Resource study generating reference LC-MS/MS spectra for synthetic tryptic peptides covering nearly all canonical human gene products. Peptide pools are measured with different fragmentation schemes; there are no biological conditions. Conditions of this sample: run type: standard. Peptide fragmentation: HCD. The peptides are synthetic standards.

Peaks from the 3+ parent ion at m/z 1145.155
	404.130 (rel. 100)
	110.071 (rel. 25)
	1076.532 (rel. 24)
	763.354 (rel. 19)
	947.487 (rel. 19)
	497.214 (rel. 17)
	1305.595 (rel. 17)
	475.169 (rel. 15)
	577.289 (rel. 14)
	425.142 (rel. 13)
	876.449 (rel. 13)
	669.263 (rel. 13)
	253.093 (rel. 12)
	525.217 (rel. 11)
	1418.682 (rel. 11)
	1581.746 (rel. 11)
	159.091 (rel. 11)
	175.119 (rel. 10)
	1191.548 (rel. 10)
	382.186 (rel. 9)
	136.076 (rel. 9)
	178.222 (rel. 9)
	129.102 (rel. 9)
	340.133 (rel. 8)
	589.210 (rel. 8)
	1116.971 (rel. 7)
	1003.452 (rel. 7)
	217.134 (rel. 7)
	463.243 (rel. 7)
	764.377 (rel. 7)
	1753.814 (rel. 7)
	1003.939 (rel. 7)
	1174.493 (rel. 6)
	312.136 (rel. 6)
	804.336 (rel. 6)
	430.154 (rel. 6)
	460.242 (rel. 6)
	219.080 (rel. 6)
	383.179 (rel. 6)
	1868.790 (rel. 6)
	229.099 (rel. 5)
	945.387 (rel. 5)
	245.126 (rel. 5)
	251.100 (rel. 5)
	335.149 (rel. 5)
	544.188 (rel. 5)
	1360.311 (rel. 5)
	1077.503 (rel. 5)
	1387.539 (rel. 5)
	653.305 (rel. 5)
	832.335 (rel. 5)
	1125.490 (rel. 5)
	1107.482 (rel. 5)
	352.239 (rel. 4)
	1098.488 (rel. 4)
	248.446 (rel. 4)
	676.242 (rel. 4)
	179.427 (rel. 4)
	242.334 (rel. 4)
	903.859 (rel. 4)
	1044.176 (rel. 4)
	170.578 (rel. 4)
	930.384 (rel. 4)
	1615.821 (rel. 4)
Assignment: C(+57.02)LMANSTWGYPFHDGDYLNDEALWNKC(+57.02)R 90%
Modified residues: carbamidomethylation on C1 and carbamidomethylation on C27
Theoretical neutral mass: 3432.4751 Da
Bonds covered: 16 of 27
Measured neutral mass: 3432.443 Da
Order not fixed by the main ion series: C1-Y10, P11-F12, G15-D16
Assigned peaks: 110.071 [immonium H], 136.076 [immonium Y], 159.091 [immonium W], 175.119 [y1+], 217.134 [internal PF-CO], 245.126 [internal PF], 253.093 [internal HD], 335.149 [y2+], 382.186 [y5++], 425.142 [internal HDGD], 430.154 [internal NDEA], 463.243 [y3+], 497.214 [internal PFHD], 577.289 [y4+], 653.305 [y10++], 669.263 [internal PFHDGD], 763.354 [y5+], 832.335 [b14-NH3++], 876.449 [y6+], 947.487 [y7+], 1003.452 [y16++], 1076.532 [y8+], 1116.971 [y18-NH3++], 1125.490 [y18++], 1191.548 [y9+], 1305.595 [y10+], 1418.682 [y11+], 1581.746 [y12+], 1753.814 [y14+], 1868.790 [y15+]